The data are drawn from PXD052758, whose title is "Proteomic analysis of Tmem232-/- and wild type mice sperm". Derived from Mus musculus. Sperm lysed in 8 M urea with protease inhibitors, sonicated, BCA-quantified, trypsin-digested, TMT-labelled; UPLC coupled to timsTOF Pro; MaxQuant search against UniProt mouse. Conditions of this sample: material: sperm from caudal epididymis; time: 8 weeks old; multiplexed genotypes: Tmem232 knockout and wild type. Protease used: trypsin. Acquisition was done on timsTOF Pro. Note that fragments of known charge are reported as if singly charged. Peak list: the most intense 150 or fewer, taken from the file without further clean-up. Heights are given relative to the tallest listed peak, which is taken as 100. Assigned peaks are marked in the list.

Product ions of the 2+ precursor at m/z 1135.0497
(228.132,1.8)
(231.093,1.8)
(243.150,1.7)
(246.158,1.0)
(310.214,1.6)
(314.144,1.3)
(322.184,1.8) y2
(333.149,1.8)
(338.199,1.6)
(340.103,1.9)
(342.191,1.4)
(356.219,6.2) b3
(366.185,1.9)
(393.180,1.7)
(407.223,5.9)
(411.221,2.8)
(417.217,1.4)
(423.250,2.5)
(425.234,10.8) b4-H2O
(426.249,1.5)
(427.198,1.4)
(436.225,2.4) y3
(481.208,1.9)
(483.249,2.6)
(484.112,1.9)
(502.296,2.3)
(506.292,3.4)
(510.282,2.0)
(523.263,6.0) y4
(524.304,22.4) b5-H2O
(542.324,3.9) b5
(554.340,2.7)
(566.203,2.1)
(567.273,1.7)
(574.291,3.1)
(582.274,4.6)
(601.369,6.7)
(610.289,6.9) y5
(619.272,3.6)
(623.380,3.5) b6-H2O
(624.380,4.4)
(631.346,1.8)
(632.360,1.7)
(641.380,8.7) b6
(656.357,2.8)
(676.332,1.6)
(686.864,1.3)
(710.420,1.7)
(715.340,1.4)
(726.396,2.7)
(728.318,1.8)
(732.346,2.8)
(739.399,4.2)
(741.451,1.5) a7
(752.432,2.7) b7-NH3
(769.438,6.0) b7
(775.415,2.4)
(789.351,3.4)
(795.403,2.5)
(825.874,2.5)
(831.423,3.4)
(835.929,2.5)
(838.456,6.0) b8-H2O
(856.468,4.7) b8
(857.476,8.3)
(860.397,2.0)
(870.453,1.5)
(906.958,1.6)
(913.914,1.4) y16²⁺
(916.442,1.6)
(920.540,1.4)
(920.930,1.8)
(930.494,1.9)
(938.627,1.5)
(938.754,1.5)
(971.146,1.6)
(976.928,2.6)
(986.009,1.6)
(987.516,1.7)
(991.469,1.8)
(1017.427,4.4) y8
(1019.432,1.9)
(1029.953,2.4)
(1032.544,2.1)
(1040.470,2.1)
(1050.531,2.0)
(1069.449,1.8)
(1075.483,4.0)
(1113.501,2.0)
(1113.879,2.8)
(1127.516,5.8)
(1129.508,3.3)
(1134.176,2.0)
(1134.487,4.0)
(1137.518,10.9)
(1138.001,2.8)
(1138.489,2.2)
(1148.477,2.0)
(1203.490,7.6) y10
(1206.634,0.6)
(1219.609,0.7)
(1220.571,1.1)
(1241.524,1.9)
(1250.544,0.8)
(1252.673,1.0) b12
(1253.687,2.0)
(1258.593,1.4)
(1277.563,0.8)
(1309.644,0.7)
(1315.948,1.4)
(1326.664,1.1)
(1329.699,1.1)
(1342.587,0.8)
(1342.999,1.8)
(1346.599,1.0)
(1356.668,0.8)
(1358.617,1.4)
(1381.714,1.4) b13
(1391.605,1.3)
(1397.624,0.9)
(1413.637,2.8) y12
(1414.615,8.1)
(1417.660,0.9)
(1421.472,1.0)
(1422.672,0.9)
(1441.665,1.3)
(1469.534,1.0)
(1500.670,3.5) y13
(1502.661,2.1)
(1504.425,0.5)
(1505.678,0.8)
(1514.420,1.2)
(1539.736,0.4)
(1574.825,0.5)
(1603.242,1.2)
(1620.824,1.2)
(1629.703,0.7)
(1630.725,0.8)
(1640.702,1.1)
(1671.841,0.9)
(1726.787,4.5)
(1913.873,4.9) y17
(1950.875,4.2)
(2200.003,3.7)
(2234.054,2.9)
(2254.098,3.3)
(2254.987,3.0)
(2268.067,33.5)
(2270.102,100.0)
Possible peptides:
#1 ELLSVVQSPLGEEYDSSNFR, 99%
Elemental formula: C99H153N25O36 | Calculated mass: 2268.0910 Da | Error: -2.7 ppm | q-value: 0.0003 | Protein: Spermatogenesis associated 31 subfamily D, member 1C (Spata31d1c, E9QAF1) | Position in protein: 87-106 | Species: Mus musculus | Precursor neutral mass: 2268.085 Da